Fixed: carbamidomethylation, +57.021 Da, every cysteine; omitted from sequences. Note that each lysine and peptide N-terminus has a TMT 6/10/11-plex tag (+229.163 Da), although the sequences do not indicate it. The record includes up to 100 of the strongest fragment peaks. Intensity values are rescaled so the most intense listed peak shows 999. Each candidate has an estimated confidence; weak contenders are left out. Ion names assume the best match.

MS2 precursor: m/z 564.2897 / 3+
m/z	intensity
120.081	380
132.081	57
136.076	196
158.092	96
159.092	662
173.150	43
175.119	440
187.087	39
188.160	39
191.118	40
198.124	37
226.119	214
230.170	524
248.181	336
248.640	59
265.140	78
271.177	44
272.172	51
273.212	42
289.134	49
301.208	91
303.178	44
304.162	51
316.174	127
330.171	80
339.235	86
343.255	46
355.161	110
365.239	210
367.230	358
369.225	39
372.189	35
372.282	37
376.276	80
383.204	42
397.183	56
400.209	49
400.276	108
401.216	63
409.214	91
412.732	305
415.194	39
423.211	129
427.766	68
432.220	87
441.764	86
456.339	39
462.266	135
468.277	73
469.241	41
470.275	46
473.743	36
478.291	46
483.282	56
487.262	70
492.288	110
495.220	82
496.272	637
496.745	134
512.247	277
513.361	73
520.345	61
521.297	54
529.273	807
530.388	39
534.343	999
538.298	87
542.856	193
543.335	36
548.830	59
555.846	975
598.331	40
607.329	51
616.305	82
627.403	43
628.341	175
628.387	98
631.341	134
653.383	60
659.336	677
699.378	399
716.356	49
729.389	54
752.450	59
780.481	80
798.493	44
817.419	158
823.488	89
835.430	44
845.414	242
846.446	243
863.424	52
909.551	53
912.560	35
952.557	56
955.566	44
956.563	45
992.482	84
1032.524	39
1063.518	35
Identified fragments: 175.119 = y1 +R, 304.162 = y2 +E, 432.220 = y3 +Q, 529.273 = y4 +P, 265.140 = y4 2+, 628.341 = y5 +V, 699.378 = y6 +A, 846.446 = y7 +F, 1032.524 = y8 +W, 367.230 = b1 +H, 496.272 = b2 +E, 248.640 = b2 2+, 659.336 = b3 +Y, 330.171 = b3 2+, 845.414 = b4 +W, 423.211 = b4 2+, 992.482 = b5 +F, 496.745 = b5 2+, 1063.518 = b6 +A, 158.092 = y1-NH3, 415.194 = y3-NH3, 512.247 = y4-NH3, 339.235 = a1, 468.277 = a2, 631.341 = a3, 817.419 = a4, 198.124 = int(PQ-CO), 226.119 = int(PQ), 355.161 = int(PQE), 120.081 = Imm-F, 136.076 = Imm-Y, 159.092 = Imm-W, 230.170 = whole tag
Suggested sequence: HEYWFAVPQER
Posterior probability: 0.99
Modified residues: only the fixed ones
Monoisotopic mass: 1689.8466 Da
Error: +0.4 ppm
Matched intensity: 54%
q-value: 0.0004
Taxon: Rattus norvegicus
Precursor neutral mass: 1689.847 Da
Stretches of unproven order: none

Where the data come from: The sample was obtained from Rattus norvegicus. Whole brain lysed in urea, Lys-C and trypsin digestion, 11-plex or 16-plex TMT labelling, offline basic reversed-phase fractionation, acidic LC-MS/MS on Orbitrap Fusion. The sample: material: whole brain. Protease used: trypsin. Fragmentation by HCD; spectra measured on Orbitrap Fusion.